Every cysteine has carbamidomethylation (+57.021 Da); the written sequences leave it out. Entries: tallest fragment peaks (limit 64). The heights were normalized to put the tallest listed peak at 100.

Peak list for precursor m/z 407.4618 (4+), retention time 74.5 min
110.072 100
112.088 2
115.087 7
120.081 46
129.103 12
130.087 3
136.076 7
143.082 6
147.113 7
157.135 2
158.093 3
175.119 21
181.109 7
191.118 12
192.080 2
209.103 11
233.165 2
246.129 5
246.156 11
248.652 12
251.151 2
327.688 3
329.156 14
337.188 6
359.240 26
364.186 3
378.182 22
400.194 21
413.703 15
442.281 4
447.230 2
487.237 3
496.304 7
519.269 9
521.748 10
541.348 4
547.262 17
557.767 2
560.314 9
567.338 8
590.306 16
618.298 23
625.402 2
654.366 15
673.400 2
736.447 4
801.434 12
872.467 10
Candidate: RGDAFAHAFSAHLAR
Posterior probability: 99%
Other candidates: none close
Theoretical neutral mass: 1625.8175 Da
Mass error: +0.4 ppm
Share of listed intensity explained: 81%
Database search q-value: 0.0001
Neutral mass: 1625.818 Da
Order not shown by the fragments: R1-D3
Peak assignments: Imm-H = 110.072; Imm-R-NH3 = 112.088; Imm-F = 120.081; y1-NH3 = 158.093; y1 = 175.119; int. AH-CO = 181.109; int. AH = 209.103; y2 = 246.156; y4(2+) = 248.652; int. HL = 251.151; y6(2+) = 327.688; b3 = 329.156; y3 = 359.240; b7(2+) = 378.182; b4 = 400.194; b8(2+) = 413.703; b9(2+) = 487.237; y4 = 496.304; a5 = 519.269; b10-H2O(2+) = 521.748; b5 = 547.262; y5 = 567.338; a6 = 590.306; b6 = 618.298; y6 = 654.366; y7 = 801.434; y8 = 872.467

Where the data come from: Protein digestion was performed with trypsin. Instrument used: Q Exactive.